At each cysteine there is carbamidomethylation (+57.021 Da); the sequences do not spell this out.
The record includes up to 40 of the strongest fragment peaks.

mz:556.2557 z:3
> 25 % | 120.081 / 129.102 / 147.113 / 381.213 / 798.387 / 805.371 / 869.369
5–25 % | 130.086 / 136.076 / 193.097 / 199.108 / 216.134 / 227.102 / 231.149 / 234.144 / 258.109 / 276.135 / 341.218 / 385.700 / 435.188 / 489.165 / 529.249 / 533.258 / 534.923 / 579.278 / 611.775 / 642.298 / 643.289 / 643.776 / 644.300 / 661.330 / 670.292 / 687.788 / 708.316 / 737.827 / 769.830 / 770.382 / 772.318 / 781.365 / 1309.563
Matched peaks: 147.113 y(1), 234.144 y(2), 381.213 y(3), 772.318 y(6), 869.369 y(7), 435.188 y(7)++, 769.830 y(12)++, 661.330 b(5), 798.387 b(6), 643.776 b(10)++, 129.102 y(1)-H2O, 130.086 y(1)-NH3, 216.134 y(2)-H2O, 579.278 y(5)-CH4SO, 708.316 y(6)-CH4SO, 805.371 y(7)-CH4SO, 687.788 y(11)-NH3++, 737.827 y(12)-CH4SO++, 644.300 b(5)-NH3, 781.365 b(6)-NH3, 534.923 parent-CH4SO+++, 199.108 int. PE-CO, 227.102 int. PE, 258.109 int. QE, 276.135 int. FQ, 489.165 int. PEM(ox)D, 120.081 immonium F
Plausible peptides:
1) KFQEQHPEM(ox)DFSK | high, 99%
PTMs: oxidation on M9; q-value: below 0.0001; Protein: Nuclear movement protein nudC (SMACR_05775, A0A8S8ZL94); Position in protein: 176-188

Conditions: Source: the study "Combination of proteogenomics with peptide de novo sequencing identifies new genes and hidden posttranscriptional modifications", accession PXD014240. In terms of species, the sample is from Sordaria macrospora. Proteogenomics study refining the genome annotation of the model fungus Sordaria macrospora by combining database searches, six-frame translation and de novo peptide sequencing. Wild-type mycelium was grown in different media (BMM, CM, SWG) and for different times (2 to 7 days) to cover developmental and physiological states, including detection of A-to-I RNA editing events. Sample conditions: strain: R19027 (wild type); genotype: wild type; genome: PRJNA391581; material: mycelium; time: 7 days; medium: BMM liquid medium; method: trypsin digestion, pH 8. Protease for the digest: trypsin.